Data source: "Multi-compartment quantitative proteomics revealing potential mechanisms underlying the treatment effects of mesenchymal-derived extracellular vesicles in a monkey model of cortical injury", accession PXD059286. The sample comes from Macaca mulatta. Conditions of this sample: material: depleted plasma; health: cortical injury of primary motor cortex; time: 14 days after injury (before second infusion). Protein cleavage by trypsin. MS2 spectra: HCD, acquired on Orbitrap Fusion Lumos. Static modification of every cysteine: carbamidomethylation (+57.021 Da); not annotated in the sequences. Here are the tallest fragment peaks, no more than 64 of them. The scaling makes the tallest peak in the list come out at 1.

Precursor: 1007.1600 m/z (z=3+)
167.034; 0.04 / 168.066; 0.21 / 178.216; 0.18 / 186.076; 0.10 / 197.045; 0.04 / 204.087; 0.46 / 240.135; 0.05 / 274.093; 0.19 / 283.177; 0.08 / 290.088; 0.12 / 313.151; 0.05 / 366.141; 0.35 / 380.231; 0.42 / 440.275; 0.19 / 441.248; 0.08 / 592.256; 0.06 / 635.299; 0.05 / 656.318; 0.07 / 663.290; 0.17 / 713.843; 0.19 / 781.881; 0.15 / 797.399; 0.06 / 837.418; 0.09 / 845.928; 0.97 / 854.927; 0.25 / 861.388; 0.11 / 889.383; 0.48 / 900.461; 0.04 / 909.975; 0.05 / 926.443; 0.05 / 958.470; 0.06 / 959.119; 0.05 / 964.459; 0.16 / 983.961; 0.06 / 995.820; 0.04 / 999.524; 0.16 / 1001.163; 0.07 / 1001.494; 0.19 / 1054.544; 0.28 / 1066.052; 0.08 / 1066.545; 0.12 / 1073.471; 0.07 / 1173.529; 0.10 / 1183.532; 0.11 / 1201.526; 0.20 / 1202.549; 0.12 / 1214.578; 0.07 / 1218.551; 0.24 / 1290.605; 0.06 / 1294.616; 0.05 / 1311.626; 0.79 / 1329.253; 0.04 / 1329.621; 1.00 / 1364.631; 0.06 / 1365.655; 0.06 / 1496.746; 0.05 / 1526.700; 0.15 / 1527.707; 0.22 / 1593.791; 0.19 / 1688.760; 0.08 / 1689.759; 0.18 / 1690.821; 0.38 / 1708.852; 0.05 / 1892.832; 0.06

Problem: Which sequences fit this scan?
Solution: {"SRTCSAPEPSQKPPGKPCPGPAYEHRK": "99%"}

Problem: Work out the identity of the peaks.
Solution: 283.177 [internal-PGK] | 313.151 [internal-PSQ] | 380.231 [internal-KPPG] | 440.275 [y_3+] | 441.248 [internal-PSQK] | 592.256 [b_5+] | 635.299 [a_6+] | 656.318 [y_11++] | 663.290 [b_6+] | 713.843 [b_13++] | 781.881 [b_15-H2O++] | 797.399 [y_14++] | 837.418 [y_15-NH3++] | 845.928 [y_15++] | 854.927 [b_16++] | 861.388 [a_8+] | 889.383 [b_8+] | 900.461 [y_7+] | 909.975 [y_16++] | 1001.163 [p-H2O+++] | 1001.494 [p-NH3+++] | 1054.544 [y_9+] | 1066.052 [y_19++] | 1066.545 [y_19++ isotope] | 1073.471 [b_10+] | 1173.529 [a_11+] | 1183.532 [b_11-H2O+] | 1201.526 [b_11+] | 1214.578 [y_10+] | 1290.605 [b_24++] | 1294.616 [y_11-NH3+] | 1311.626 [y_11+] | 1329.621 [b_12+] | 1496.746 [y_13+] | 1593.791 [y_14+] | 1708.852 [b_16+]

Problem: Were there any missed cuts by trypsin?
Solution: 2: after R2 and R26.

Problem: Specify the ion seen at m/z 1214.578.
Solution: m/z 1214.578 corresponds to y_10+, i.e. the last 10 residues (CPGPAYEHRK), charge 1+.

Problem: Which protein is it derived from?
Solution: Properdin (CFP, F7CGG5), residues 221 to 247.